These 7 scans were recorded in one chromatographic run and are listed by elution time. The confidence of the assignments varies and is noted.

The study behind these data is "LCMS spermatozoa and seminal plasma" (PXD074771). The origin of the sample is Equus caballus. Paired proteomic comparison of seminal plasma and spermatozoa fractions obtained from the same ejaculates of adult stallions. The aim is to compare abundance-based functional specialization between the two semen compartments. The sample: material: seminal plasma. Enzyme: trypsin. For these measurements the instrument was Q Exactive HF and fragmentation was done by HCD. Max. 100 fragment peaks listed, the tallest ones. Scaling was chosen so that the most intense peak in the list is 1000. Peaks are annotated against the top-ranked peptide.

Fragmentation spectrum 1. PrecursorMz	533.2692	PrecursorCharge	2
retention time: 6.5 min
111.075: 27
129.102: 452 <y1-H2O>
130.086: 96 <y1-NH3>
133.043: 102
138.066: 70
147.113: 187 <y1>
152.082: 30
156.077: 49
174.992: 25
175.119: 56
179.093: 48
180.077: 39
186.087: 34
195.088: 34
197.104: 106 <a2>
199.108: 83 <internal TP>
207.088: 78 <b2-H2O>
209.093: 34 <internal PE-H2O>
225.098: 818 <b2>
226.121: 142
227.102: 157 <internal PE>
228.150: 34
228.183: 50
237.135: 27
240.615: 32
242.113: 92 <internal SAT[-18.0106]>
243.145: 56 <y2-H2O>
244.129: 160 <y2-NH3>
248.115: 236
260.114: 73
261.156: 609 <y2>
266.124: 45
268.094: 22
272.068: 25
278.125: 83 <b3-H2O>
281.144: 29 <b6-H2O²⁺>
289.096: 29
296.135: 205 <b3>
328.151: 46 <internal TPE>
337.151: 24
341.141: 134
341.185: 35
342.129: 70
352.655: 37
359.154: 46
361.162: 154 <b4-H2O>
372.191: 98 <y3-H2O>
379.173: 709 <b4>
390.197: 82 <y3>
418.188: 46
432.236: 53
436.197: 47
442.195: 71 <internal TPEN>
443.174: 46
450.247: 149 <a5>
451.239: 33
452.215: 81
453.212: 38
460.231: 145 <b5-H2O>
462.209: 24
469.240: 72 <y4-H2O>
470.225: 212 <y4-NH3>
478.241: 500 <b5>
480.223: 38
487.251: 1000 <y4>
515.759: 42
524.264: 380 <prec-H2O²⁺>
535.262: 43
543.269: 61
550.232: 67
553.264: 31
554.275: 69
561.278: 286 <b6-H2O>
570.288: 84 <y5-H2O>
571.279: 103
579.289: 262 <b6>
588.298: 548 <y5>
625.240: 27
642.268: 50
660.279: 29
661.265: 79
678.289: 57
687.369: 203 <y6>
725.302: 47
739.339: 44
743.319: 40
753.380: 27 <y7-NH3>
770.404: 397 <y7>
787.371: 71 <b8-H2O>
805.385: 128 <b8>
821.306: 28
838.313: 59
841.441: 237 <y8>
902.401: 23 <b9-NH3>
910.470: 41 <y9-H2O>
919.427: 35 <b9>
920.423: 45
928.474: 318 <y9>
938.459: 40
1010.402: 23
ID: HSAT[-18.0106]VTPENK
Est. probability: 90%
Other contenders: none
Bonds covered: 9 of 9; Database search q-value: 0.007

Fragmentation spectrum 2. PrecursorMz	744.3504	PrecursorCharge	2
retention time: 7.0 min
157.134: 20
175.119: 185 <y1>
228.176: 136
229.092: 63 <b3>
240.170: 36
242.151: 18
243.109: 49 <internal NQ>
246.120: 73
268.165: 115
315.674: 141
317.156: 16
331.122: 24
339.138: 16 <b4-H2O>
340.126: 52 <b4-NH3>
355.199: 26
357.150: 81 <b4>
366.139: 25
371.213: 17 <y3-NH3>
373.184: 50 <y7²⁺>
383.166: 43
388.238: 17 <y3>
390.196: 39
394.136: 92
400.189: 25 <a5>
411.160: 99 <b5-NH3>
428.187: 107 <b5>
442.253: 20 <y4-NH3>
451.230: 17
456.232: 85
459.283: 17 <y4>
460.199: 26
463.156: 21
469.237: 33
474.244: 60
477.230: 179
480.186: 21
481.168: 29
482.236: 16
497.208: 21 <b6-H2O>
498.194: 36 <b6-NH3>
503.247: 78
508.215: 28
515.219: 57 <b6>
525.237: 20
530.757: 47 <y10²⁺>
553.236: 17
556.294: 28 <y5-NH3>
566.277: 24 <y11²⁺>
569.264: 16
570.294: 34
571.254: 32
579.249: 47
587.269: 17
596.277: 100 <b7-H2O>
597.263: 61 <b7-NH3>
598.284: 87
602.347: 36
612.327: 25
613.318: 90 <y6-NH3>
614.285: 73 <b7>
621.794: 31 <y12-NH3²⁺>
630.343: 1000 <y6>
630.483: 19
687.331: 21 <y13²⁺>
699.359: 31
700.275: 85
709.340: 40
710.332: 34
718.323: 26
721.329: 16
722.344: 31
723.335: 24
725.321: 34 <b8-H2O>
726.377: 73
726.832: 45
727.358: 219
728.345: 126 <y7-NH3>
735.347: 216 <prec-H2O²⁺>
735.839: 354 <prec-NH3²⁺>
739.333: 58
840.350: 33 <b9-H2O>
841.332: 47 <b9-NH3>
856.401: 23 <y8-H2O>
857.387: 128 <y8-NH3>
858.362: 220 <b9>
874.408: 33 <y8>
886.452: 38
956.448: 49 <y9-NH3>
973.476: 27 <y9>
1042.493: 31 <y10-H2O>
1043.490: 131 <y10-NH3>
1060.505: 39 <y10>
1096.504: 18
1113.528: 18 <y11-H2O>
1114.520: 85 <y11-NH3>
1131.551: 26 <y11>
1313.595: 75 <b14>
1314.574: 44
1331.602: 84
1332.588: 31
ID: GGNQASVEN[+0.9840]GNAGRR
Est. probability: 99%
Other contenders: none
Bonds covered: 11 of 14; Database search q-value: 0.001; Organism: Equus caballus

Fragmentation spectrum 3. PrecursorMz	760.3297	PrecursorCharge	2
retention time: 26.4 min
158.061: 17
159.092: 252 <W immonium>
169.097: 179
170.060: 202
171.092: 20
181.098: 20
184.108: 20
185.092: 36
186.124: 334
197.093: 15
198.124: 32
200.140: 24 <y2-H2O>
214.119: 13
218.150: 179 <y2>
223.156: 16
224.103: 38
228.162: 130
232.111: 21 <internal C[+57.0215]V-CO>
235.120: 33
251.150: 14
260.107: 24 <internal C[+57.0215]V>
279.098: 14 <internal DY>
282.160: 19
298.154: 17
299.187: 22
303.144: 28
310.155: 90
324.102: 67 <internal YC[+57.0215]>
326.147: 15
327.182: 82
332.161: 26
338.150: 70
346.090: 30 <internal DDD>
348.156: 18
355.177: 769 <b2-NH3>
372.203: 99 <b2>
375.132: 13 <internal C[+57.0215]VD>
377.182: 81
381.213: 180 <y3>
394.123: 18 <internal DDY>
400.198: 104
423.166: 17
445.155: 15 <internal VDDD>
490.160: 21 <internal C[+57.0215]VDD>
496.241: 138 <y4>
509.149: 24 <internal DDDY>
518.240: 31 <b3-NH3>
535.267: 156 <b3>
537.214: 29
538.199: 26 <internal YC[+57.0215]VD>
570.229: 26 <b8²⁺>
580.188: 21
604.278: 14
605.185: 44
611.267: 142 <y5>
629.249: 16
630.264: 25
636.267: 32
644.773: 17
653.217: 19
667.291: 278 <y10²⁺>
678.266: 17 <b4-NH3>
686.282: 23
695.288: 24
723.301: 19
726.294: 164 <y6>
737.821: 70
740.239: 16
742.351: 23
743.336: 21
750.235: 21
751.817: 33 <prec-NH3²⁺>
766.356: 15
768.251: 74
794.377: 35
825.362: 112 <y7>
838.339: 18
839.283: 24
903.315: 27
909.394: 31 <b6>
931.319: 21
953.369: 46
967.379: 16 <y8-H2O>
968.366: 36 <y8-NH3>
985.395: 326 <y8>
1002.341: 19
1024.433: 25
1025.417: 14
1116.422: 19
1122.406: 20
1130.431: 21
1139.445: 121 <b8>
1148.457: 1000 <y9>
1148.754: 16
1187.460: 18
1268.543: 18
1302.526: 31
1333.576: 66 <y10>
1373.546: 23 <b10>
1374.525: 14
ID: WK[+57.0215]YC[+57.0215]VDDDYAK
Est. probability: 90%
Other contenders: none
Bonds covered: 10 of 10; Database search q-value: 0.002; Organism: Equus caballus

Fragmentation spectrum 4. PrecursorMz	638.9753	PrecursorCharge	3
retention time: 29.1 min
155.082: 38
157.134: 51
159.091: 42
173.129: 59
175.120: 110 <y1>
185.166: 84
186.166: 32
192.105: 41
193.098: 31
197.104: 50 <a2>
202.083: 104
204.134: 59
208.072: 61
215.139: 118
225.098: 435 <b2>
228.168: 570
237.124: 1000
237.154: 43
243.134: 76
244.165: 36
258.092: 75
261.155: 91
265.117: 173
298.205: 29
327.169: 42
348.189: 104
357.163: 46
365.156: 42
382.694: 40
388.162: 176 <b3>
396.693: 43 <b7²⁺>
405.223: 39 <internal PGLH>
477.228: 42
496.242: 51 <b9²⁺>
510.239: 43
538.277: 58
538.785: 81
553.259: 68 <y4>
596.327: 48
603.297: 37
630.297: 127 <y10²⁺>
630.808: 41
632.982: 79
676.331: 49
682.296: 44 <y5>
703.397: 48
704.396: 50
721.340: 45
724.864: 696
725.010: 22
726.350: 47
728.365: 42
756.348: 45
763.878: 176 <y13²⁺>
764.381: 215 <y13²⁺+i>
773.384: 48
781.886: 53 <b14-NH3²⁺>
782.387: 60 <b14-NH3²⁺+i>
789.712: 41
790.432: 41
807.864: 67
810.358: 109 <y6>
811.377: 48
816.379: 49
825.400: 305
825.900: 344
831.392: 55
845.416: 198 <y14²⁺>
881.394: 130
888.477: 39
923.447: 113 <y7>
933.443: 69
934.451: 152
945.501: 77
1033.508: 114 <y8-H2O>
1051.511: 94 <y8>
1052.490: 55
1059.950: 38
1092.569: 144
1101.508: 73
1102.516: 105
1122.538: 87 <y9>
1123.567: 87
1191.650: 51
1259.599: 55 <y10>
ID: SHYPGLHAQLQEFAC[+57.0215]R selected as M+1
Est. probability: 99%
Other contenders: none
Bonds covered: 10 of 15; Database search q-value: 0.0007; Organism: Equus caballus

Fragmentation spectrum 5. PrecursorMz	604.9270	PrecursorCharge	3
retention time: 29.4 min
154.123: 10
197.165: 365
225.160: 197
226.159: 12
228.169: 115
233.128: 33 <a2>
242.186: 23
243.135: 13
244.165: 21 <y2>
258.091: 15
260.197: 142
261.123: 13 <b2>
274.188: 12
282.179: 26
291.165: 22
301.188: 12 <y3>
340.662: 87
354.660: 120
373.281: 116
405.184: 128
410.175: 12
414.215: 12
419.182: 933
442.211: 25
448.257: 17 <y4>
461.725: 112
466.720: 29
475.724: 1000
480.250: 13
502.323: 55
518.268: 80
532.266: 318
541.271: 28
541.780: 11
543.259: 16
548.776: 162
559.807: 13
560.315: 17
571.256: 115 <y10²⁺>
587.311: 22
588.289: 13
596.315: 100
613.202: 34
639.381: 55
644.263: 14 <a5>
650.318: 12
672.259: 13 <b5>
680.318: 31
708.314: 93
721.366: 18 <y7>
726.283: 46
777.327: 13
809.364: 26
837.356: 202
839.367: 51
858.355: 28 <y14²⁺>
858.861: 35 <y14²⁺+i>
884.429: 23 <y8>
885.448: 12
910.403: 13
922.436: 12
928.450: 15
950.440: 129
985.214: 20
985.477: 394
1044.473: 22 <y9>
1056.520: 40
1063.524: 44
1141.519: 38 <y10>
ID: PYC[+57.0215]NHPC[+57.0215]YAAMFGPK
Est. probability: 90%
Other contenders: none
Bonds covered: 9 of 14; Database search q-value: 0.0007; Organism: Equus caballus

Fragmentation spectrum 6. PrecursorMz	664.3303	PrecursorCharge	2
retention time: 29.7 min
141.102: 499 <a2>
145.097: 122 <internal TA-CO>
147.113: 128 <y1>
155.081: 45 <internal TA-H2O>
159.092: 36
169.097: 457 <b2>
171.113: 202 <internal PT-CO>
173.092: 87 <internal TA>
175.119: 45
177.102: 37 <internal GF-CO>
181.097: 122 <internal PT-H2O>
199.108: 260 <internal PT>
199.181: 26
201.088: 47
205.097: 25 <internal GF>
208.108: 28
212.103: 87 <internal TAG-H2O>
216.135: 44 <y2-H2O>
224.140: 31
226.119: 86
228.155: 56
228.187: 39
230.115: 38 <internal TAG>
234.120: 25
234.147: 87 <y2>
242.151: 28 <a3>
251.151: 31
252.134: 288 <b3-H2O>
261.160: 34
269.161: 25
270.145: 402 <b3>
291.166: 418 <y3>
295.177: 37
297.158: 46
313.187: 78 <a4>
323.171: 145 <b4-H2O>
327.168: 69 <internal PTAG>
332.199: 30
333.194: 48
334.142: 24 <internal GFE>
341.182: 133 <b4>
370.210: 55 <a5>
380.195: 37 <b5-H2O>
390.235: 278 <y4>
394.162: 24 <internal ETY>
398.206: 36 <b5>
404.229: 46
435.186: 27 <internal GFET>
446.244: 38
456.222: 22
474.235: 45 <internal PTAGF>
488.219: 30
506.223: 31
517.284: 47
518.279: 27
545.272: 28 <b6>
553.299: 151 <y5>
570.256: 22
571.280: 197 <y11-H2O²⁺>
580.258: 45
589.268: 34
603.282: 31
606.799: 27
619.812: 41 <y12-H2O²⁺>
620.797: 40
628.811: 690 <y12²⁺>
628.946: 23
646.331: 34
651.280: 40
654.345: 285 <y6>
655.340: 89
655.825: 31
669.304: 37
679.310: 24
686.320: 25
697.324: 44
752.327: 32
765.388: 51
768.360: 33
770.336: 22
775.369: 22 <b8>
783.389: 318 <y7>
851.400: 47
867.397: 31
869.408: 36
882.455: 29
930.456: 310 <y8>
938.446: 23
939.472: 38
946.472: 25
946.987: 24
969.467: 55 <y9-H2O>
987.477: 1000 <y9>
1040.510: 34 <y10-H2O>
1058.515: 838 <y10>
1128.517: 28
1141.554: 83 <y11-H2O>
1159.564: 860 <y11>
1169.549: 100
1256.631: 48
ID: APTAGFETYVGSK
Est. probability: 75%
Other contenders: none

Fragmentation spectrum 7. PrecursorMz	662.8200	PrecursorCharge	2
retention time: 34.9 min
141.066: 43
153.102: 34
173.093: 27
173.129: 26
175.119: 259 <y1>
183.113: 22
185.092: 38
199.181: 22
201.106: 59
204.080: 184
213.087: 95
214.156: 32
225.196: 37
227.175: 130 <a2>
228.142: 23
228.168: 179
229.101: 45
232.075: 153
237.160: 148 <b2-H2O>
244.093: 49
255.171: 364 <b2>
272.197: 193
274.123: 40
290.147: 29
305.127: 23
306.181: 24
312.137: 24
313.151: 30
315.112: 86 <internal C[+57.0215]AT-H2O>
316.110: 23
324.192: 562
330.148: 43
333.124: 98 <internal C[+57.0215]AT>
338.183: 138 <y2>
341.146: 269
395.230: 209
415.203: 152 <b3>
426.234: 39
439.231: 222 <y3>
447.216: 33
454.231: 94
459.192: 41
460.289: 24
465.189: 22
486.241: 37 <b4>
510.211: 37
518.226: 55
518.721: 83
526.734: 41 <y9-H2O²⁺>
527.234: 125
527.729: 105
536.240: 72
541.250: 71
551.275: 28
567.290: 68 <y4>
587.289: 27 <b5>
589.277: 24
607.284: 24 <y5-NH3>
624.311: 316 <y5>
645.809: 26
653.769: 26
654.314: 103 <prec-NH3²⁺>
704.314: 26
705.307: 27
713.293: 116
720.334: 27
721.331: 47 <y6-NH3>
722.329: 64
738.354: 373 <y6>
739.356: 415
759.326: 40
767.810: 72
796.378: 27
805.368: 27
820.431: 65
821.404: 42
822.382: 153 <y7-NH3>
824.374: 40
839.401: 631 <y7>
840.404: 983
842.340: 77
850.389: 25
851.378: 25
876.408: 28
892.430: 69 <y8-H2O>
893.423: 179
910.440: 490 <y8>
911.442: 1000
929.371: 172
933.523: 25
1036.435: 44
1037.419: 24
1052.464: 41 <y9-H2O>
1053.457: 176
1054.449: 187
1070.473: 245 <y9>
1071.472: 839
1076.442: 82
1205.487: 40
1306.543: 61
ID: [+27.9949]-LIC[+57.0215]ATNGQTYR
Est. probability: 85%
Other contenders: none
Bonds covered: 9 of 10; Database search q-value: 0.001; Organism: Equus caballus